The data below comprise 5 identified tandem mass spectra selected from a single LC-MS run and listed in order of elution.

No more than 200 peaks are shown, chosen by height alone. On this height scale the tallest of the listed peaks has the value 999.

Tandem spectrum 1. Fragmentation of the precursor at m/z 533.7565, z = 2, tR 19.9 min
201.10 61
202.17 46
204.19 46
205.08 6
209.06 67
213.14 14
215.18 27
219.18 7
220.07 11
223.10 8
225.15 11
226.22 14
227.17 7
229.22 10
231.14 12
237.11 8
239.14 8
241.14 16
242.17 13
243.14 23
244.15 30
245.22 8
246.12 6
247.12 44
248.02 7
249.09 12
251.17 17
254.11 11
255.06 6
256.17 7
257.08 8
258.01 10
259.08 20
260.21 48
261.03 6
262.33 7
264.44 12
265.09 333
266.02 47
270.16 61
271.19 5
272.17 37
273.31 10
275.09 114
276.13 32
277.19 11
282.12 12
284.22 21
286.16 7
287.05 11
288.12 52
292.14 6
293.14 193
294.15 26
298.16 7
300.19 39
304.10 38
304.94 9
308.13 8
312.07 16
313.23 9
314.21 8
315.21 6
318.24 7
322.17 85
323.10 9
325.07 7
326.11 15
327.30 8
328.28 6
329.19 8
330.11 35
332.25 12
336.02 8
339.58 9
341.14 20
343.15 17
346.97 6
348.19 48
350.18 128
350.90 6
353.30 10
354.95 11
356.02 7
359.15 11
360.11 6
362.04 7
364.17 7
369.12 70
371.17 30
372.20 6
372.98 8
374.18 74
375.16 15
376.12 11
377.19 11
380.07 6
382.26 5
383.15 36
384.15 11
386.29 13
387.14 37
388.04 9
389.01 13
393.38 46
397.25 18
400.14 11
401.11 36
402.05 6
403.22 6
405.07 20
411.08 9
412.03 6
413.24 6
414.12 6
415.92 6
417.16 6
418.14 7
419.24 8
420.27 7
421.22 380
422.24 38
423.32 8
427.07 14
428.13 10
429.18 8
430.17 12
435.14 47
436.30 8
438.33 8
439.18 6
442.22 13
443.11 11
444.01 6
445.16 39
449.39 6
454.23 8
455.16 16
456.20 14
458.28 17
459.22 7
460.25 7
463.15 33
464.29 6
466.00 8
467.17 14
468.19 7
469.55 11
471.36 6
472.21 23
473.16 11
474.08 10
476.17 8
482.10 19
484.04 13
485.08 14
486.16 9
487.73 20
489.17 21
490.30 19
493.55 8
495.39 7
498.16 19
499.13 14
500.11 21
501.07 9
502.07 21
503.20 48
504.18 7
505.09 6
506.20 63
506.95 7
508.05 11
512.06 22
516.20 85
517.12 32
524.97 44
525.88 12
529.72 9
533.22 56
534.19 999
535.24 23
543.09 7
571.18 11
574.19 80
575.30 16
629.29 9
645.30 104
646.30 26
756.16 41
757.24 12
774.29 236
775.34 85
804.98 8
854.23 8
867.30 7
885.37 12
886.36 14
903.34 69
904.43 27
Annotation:
ion	m/z
y2	204.19
y3	275.09
y4	374.18
y5	503.20
y6	574.19
y7	645.30
y8	774.29
y9	903.34
b2	293.14
y9-H2O	885.37
a2	265.09
precursor-H2O²⁺	524.97
y4 isotope	375.16
y5 isotope	504.18
y6 isotope	575.30
y7 isotope	646.30
y8 isotope	775.34
y9 isotope	904.43
First choice: YEEAAEVAGK - 99%
Precursor error: +0.6 ppm; Species: Bacillus subtilis

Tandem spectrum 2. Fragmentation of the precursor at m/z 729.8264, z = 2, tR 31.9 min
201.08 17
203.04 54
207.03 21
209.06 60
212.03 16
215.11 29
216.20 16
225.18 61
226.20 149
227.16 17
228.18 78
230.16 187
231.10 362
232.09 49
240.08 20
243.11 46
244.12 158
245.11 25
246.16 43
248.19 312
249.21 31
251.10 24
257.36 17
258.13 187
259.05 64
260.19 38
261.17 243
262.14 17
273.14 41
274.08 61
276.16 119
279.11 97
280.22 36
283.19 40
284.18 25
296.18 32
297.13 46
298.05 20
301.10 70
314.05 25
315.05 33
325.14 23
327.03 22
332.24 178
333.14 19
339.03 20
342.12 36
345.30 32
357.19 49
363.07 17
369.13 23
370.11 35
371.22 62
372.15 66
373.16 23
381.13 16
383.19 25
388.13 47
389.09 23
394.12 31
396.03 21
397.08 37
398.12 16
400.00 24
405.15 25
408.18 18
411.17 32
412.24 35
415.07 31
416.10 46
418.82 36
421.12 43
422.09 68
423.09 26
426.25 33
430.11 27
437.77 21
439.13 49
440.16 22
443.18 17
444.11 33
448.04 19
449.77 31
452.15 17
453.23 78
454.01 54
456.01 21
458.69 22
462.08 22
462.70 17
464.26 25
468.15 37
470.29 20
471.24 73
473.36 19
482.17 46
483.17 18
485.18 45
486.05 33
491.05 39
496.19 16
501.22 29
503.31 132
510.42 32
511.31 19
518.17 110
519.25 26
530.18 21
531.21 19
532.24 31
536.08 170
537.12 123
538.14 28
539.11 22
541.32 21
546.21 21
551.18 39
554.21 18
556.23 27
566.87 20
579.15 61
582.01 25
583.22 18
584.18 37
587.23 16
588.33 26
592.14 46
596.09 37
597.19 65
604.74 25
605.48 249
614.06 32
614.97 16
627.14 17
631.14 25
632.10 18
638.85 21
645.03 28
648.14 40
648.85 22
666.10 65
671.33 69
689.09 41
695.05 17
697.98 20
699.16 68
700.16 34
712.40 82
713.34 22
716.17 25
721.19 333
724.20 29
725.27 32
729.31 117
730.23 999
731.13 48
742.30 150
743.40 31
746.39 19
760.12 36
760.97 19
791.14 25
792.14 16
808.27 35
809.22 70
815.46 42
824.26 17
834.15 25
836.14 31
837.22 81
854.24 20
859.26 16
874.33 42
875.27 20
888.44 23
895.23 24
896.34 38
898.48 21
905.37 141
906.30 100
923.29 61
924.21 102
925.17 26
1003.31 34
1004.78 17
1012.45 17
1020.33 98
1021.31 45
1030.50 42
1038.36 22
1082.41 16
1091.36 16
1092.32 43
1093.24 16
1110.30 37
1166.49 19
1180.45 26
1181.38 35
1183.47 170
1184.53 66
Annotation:
ion	m/z
y2	261.17
y3	332.24
y4	518.17
y5	605.48
y6	742.30
y7	905.37
y8	1020.33
y9	1183.47
b2	276.16
b3	439.13
b4	554.21
b6	854.24
y2-H2O	243.11
y5-H2O	587.23
b2-H2O	258.13
b3-H2O	421.12
b3-NH3	422.09
b4-H2O	536.08
b5-H2O	699.16
b7-H2O	923.29
b9-H2O	1180.45
b9-NH3	1181.38
a2	248.19
a3	411.17
precursor-H2O²⁺	721.19
b3-NH3 isotope	423.09
y4 isotope	519.25
y6 isotope	743.40
y7 isotope	906.30
y8 isotope	1021.31
y9 isotope	1184.53
First choice: QFYDYHSWANK - 99%
Precursor error: +1.3 ppm; Species: Bacillus subtilis

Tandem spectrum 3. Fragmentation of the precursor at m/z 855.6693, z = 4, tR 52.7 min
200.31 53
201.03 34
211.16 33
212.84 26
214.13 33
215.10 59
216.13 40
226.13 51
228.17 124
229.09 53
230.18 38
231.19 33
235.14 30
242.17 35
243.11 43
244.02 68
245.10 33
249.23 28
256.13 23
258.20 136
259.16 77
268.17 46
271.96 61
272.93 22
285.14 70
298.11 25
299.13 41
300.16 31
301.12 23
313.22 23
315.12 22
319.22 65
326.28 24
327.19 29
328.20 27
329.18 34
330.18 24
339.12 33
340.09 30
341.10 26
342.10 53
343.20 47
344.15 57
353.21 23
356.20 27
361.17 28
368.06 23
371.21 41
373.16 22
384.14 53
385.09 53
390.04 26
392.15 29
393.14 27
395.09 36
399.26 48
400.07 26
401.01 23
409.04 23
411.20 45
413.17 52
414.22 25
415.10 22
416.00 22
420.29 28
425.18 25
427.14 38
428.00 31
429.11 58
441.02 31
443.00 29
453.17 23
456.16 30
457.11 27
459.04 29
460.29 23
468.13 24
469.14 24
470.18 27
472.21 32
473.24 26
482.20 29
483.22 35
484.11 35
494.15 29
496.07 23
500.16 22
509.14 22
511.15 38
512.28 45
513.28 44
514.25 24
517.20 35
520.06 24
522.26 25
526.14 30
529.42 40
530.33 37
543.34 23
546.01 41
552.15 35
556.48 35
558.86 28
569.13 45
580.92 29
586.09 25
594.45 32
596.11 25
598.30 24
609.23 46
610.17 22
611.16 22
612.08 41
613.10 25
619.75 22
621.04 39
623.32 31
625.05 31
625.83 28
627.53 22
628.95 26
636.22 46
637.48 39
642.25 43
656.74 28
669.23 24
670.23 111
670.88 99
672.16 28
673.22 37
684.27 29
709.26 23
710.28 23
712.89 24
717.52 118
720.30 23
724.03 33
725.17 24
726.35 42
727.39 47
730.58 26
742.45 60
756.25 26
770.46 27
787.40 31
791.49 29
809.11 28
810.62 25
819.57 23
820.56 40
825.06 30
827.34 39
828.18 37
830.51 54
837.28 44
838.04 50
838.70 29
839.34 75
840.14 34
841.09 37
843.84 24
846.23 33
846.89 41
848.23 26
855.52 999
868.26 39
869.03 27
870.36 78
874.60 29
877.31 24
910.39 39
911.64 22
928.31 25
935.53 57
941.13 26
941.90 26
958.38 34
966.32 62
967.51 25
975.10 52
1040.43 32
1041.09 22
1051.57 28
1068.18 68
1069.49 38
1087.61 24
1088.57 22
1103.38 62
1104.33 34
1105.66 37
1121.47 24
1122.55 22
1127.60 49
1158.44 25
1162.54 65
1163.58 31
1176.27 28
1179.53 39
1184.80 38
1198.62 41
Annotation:
ion	m/z
y5	636.22
y8	966.32
y9	1103.38
y16²⁺	975.10
y17²⁺	1068.18
y19²⁺	1176.27
b2	228.17
b3	285.14
b4	384.14
b6	598.30
b7	727.39
b10	1069.49
y8 isotope	967.51
y9 isotope	1104.33
First choice: NLGVDVELDNSEWNVYIDKLHSQDYQIGR - 98%
Precursor error: +1.5 ppm; Species: Bacillus subtilis

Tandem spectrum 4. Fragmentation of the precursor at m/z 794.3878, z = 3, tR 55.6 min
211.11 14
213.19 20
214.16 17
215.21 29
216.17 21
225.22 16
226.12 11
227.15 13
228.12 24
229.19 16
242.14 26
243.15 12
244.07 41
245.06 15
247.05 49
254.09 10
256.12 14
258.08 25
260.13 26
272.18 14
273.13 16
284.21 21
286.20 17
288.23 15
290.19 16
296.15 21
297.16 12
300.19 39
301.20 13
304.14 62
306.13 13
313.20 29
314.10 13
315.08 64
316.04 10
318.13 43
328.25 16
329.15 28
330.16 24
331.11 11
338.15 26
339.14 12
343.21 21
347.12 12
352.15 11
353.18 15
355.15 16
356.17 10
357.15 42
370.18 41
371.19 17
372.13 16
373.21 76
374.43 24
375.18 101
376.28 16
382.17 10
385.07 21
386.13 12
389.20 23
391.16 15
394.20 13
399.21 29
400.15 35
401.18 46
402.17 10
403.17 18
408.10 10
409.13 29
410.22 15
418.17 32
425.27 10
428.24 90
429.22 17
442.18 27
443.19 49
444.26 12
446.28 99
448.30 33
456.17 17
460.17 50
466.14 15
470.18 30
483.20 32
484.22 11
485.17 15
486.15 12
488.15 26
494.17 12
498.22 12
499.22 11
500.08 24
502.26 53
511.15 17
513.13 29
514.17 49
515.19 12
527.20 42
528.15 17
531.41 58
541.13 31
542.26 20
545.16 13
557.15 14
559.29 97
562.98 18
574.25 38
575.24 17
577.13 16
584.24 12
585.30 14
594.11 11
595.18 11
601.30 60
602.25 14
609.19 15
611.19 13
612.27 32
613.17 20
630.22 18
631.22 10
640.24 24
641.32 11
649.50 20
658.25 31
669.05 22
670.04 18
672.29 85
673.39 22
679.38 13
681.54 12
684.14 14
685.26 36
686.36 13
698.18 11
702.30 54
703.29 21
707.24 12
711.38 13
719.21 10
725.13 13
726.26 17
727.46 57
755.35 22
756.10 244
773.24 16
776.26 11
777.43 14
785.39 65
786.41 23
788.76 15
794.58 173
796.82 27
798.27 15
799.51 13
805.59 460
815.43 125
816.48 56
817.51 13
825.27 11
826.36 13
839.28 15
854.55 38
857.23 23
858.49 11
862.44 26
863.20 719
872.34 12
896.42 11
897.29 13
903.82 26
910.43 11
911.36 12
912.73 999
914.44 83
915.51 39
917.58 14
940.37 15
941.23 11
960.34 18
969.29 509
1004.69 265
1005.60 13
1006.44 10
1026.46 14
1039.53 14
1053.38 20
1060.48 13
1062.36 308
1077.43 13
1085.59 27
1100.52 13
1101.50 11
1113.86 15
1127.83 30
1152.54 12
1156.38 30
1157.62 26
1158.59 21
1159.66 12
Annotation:
ion	m/z
y3	373.21
y4	460.17
y5	574.25
y6	702.30
y7	815.43
y8	914.44
b2	228.12
b4	399.21
b8	857.23
b18²⁺	1004.69
y12-H2O²⁺	672.29
y5 isotope	575.24
y6 isotope	703.29
y7 isotope	816.48
y8 isotope	915.51
First choice: LNNGETIDYGFGWVLQNSPEK - 90%
Precursor error: +3.4 ppm; Species: Bacillus subtilis

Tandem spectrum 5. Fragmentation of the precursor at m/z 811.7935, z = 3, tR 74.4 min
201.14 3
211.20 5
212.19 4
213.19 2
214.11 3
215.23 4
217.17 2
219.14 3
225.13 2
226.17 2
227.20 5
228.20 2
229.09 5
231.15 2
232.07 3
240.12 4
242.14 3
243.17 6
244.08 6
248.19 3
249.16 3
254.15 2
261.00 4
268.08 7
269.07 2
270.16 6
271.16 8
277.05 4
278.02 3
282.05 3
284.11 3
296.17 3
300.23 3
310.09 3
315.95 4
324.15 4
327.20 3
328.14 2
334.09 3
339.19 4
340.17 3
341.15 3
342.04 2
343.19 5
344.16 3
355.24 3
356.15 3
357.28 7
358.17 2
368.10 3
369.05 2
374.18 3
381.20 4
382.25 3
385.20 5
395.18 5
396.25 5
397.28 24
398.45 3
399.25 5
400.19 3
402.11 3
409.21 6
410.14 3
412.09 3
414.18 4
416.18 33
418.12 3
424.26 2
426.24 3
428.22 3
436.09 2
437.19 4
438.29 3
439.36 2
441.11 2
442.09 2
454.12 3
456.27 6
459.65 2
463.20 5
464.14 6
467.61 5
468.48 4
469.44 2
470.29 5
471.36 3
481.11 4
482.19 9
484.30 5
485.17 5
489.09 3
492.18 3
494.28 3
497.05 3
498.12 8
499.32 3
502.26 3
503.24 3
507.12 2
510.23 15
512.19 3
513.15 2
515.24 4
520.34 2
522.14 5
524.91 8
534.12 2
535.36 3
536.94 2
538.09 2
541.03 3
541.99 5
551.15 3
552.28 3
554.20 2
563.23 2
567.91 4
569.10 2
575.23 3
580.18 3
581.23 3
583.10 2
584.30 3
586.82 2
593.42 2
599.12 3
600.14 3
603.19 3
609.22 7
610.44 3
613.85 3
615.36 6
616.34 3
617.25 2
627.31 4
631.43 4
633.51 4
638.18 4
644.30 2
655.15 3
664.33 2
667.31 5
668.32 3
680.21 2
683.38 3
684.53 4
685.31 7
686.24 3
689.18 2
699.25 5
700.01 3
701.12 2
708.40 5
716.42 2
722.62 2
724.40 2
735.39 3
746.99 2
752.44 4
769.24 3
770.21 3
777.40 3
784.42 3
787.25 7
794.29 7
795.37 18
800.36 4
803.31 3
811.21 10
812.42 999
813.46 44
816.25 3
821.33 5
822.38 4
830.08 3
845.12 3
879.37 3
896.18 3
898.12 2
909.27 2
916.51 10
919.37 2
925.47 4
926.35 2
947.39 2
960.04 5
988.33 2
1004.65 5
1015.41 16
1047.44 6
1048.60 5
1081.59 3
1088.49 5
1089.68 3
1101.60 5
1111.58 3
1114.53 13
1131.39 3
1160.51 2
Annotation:
ion	m/z
y2	261.00
y3	374.18
y4	502.26
y5	615.36
y8	925.47
y9	1088.49
b3	271.16
b4	385.20
b5	498.12
b7	708.40
b8	821.33
b10	1081.59
b9-H2O	916.51
b5 isotope	499.32
y5 isotope	616.34
y8 isotope	926.35
y9 isotope	1089.68
First choice: NGVNIPIILFTYYNPVLQLNK - 99%
Precursor error: +4.9 ppm; Species: Bacillus subtilis

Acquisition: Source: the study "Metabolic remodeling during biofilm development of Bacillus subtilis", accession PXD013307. This sample is of Bacillus subtilis subsp. subtilis NCIB 3610 = ATCC 6051 = DSM 10 origin. Sample details: strain: NCIB 3610; material: pellicle biofilm cells; time: 28 h. The peptides come from proteins digested with trypsin. Frag. method: HCD. Fragment masses are of low resolution, good to about 0.5 m/z.